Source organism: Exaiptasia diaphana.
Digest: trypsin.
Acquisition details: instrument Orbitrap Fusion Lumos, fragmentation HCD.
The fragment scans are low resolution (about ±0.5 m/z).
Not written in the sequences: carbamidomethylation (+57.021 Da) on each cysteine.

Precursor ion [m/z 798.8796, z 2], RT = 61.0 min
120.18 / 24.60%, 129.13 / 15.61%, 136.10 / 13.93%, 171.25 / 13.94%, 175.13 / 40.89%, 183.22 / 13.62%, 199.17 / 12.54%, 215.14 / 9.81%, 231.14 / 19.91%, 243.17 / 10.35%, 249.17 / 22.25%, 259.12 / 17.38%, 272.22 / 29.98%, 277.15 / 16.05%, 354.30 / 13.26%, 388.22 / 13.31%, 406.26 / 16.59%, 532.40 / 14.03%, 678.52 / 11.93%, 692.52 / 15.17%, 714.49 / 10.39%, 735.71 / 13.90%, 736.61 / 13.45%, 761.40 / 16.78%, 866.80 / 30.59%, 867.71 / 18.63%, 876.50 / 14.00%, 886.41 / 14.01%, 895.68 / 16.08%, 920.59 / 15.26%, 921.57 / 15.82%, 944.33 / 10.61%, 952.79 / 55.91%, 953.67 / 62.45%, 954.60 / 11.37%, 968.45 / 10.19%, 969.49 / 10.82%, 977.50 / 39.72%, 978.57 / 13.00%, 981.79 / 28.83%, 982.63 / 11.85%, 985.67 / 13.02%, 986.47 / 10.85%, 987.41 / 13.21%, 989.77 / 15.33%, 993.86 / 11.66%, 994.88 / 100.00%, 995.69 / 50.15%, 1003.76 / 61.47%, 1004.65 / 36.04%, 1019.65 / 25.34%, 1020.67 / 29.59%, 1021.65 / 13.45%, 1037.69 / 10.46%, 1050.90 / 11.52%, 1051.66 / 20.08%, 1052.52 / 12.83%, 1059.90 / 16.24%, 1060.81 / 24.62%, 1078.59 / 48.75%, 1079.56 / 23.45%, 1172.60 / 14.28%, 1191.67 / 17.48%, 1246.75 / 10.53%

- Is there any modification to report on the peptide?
  No, nothing to report.

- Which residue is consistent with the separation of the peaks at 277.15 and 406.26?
  They sit 129.11 apart, and that matches glutamate (E) (residue mass 129.04).

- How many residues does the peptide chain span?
  13 residues.

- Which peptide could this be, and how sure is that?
  EFELTTDNDFIPR
Posterior probability: 99%
Close rivals: none

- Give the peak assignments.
  1078.59 = y9, 175.13 = y1, 977.50 = y8, 272.22 = y2, 120.18 = F immonium, 1079.56 = y9 M+1, 249.17 = a2, 1191.67 = y10, 259.12 = b2-H2O, 761.40 = y6, 406.26 = b3, 277.15 = b2, 532.40 = y4, 876.50 = y7, 388.22 = b3-H2O, 978.57 = y8 M+1

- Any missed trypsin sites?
  None.